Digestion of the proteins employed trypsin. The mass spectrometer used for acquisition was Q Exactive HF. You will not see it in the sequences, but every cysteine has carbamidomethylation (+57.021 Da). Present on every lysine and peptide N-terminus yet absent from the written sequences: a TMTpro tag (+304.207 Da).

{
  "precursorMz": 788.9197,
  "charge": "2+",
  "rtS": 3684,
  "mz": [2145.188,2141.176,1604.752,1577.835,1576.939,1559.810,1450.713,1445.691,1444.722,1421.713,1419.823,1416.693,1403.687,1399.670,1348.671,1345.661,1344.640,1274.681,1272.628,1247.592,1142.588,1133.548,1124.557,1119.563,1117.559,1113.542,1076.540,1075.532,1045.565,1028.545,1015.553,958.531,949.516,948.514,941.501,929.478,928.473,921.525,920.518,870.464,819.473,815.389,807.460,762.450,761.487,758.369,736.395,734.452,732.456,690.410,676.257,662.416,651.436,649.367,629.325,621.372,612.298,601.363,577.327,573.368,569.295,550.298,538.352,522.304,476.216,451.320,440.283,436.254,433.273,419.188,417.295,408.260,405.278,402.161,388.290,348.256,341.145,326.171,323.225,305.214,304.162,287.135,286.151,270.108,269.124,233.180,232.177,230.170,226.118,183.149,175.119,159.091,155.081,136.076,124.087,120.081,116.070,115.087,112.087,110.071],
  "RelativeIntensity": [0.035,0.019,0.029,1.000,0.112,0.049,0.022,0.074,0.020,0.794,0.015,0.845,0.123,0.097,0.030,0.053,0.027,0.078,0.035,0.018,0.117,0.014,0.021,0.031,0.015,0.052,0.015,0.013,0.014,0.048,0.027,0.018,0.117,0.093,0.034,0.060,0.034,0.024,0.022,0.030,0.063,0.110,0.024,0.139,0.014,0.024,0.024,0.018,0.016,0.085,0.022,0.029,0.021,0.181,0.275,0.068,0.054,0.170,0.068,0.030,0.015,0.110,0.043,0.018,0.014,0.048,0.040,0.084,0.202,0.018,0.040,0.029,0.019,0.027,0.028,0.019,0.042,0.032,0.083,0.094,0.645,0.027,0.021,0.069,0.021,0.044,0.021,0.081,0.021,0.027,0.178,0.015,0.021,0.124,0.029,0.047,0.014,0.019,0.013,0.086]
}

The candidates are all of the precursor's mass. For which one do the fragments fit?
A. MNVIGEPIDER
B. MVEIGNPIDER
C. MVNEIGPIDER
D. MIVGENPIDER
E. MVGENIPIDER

The answer is MNVIGEPIDER, option A.

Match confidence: confident
What each peak is:
  112.087 Imm-R-NH3
  175.119 y1
  286.151 y2-H2O
  287.135 y2-NH3
  304.162 y2
  305.214 intact tag
  326.171 int. PID
  402.161 y3-NH3
  408.260 a1
  419.188 y3
  436.254 b1
  522.304 a2
  550.298 b2
  612.298 y5-NH3
  621.372 a3
  629.325 y5
  649.367 b3
  734.452 a4
  758.369 y6
  762.450 b4
  815.389 y7
  819.473 b5
  920.518 a6
  921.525 a6 isotope
  928.473 y8
  948.514 b6
  1028.545 b7-NH3
  1045.565 b7
  1124.557 y10-NH3